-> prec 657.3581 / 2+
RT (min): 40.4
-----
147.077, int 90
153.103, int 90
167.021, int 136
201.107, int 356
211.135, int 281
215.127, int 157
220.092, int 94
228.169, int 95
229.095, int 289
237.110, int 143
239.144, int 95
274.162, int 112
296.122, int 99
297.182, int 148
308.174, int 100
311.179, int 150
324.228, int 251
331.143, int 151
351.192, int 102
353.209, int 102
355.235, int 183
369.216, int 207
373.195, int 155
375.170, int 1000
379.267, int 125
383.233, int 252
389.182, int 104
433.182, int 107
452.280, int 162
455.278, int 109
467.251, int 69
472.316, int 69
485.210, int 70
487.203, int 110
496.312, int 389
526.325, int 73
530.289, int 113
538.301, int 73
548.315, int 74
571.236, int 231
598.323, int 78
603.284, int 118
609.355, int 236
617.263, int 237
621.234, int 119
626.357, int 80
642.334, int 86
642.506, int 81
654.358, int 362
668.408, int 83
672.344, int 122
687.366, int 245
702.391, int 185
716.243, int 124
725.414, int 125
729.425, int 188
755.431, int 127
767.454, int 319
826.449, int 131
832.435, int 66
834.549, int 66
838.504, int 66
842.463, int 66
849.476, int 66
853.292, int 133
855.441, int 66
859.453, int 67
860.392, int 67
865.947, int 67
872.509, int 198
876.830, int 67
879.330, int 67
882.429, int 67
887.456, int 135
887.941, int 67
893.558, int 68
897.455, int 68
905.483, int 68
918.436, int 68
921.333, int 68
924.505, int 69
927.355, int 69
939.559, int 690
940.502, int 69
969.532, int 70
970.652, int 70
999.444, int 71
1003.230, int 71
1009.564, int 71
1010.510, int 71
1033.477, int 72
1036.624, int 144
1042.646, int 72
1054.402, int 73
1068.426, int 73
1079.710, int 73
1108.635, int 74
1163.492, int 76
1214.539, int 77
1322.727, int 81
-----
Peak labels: y2+ +GA 147.077; y4+ +PM 375.170; y7+ +QAL 687.366; b4+ 383.233; b5+ +L 496.312; b7+ +MQ 755.431; b8+ +A 826.449; b9+ +L 939.559; b10+ +P 1036.624; b6-H2O+ 609.355; a4+ 355.235; internal PLL 324.228; internal MQA 331.143; internal LMQ 373.195; internal PLLM 455.278
Plausible peptides: {"ATPLLMQALPMGA": "secure"}
PTMs: none
Calculated monoisotopic mass: 1312.6883 Da
Precursor error: +10.1 ppm
Explained intensity: 31%
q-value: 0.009
Order not fixed by the main ion series: A1-L4, G12-A13

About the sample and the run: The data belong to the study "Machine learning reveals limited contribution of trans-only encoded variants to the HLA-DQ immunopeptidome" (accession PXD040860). The sample was taken from Homo sapiens. Experimental condition: run type: fraction series; strain: IHW09023; material: HLA-homozygous B lymphoblastoid cells; medium: RPMI with 15% fetal bovine serum and sodium pyruvate; extract: HLA-DQ-bound peptides (SPVL3 antibody affinity eluate); fraction: RP-HPLC fraction 25. The peptides under study were measured in the absence of a protease digestion step. Which instrument? TripleTOF 5600.